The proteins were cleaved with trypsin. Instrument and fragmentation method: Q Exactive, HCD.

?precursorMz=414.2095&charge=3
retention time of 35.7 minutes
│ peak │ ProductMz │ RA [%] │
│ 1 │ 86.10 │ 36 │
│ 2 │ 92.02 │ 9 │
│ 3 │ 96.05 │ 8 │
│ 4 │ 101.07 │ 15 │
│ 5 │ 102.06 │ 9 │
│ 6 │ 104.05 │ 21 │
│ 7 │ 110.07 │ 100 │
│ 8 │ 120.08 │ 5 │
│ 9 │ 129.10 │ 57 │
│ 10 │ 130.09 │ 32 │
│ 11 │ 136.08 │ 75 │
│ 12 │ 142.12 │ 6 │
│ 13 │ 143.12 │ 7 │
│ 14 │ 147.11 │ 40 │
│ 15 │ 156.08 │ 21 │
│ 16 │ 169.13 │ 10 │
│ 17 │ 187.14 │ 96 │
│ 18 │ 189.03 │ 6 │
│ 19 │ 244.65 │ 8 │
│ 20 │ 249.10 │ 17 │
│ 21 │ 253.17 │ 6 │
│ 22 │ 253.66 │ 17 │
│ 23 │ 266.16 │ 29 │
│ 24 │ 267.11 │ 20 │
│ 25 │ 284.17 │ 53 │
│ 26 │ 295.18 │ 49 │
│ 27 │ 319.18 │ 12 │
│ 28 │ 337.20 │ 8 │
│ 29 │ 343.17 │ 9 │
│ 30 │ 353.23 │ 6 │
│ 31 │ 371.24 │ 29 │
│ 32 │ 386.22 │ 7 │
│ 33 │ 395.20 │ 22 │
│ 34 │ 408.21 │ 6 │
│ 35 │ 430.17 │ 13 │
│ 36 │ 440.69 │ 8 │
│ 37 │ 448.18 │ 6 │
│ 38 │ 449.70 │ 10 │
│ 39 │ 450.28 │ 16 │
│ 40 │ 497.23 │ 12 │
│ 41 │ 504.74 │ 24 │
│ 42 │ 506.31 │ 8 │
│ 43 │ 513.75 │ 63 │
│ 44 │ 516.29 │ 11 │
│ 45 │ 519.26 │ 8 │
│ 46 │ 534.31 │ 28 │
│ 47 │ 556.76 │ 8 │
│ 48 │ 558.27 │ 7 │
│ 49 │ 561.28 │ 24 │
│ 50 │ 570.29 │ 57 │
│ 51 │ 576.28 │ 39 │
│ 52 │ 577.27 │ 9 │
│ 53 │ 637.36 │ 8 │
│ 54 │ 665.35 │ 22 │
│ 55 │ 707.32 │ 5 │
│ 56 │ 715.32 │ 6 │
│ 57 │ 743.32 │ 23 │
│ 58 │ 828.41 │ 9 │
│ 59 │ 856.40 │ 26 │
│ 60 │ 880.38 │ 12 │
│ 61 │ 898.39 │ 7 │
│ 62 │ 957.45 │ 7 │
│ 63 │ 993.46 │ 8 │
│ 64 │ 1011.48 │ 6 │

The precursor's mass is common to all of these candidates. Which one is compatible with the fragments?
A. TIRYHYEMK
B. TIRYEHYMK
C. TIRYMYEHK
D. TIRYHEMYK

C: TIRYMYEHK.

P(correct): 99%
Interpreted peaks: 86.10: immonium L/I; 102.06: immonium E; 104.05: immonium M; 110.07: immonium H; 129.10: y1-H2O; 130.09: y1-NH3; 136.08: immonium Y; 147.11: y1; 187.14: a2; 249.10: internal-EH-H2O; 266.16: y2-H2O; 267.11: internal-EH; 284.17: y2; 353.23: b3-H2O; 371.24: b3; 395.20: y3-H2O; 408.21: prec-H2O+++; 430.17: internal-YEH; 504.74: y7-H2O++; 506.31: a4; 513.75: y7++; 516.29: b4-H2O; 534.31: b4; 558.27: y4-H2O; 561.28: y8-H2O++; 570.29: y8++; 576.28: y4; 637.36: a5; 665.35: b5; 707.32: y5; 828.41: b6; 957.45: b7